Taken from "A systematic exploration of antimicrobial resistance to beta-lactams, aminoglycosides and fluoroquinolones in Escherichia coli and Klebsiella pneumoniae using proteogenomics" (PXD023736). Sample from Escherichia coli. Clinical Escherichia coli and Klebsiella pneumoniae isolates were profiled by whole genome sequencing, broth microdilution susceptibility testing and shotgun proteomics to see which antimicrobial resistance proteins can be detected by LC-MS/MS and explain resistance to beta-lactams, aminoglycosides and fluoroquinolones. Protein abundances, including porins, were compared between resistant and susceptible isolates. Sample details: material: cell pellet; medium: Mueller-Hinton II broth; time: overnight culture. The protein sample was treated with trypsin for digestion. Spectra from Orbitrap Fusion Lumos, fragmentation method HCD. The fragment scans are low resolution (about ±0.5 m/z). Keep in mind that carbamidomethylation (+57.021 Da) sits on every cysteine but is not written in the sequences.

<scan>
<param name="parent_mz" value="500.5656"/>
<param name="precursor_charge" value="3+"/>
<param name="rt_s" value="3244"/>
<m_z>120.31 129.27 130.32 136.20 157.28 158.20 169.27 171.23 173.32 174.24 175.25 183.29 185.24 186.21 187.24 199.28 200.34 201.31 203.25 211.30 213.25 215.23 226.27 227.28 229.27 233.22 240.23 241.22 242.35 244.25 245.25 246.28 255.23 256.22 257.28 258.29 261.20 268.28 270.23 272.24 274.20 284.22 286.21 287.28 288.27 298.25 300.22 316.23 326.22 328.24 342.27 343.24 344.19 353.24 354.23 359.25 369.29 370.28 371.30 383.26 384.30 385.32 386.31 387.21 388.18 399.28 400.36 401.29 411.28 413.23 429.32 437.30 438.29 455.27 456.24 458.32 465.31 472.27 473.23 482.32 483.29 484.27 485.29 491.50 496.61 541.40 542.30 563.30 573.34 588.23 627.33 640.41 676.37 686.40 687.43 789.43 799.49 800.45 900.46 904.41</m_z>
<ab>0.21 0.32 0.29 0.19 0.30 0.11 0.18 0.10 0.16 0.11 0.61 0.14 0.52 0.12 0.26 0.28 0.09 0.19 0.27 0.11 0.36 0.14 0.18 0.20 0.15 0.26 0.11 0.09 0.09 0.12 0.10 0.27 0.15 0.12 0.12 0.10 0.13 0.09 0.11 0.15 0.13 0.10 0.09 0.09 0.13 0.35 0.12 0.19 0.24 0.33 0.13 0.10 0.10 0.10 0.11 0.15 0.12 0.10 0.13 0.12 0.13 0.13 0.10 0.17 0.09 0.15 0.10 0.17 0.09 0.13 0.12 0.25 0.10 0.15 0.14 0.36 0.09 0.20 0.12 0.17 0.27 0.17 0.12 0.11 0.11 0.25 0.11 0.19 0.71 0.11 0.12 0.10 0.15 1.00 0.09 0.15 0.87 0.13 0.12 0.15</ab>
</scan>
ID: M(ox)LPDDIGDW(kyn)YVR, probability 90%
Mass error: -0.8 ppm; Intensity explained: 15%; Protein's organism: Escherichia coli; Measured neutral mass: 1498.675 Da; Order taken from the database: M1-L2, P3-D5, G7-D8, W9-Y10
Peak labels: imm Y 136.20, y1 175.25, a2 233.22, b2 261.20, y2 274.20, y3 or b8^2+ 437.30, b5 588.23, y4 627.33, y6 799.49, y6 isotope 800.45